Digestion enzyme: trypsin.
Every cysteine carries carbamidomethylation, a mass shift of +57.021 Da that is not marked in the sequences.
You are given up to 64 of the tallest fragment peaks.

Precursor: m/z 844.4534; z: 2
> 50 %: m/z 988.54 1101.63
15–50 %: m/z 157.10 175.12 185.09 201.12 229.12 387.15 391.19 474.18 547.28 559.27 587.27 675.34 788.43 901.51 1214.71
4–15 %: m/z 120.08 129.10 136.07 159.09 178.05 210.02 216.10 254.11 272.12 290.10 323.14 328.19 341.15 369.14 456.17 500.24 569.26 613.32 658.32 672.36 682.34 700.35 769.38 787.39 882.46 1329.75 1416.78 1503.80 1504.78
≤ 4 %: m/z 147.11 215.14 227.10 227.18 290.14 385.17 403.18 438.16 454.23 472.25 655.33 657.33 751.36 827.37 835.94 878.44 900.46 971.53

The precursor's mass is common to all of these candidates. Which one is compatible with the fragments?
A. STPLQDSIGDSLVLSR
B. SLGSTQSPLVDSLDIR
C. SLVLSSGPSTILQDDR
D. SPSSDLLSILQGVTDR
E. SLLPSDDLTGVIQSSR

The answer is D.

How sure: 90%
Fragment annotation: 157.10: a_2, 175.12: y_1, 185.09: b_2, 201.12: int. LS, 227.18: int. LL, 229.12: int. DL, 254.11: b_3-18, 272.12: b_3, 290.10: int. SSD, 290.14: y_2, 341.15: b_4-18, 387.15: int. PSSD, 391.19: y_3, 403.18: int. SSDL, 456.17: b_5-18, 472.25: y_4-18, 474.18: b_5, 500.24: int. PSSDL, 547.28: y_5, 559.27: a_6, 569.26: b_6-18, 587.27: b_6, 613.32: int. PSSDLL, 657.33: y_6-18, 658.32: y_6-17, 672.36: a_7, 675.34: y_6, 682.34: b_7-18, 700.35: b_7, 769.38: b_8-18, 787.39: b_8, 788.43: y_7, 835.94: precursor-17(2+), 882.46: b_9-18, 900.46: b_9, 901.51: y_8, 988.54: y_9, 1101.63: y_10, 1214.71: y_11, 1416.78: y_13, 1503.80: y_14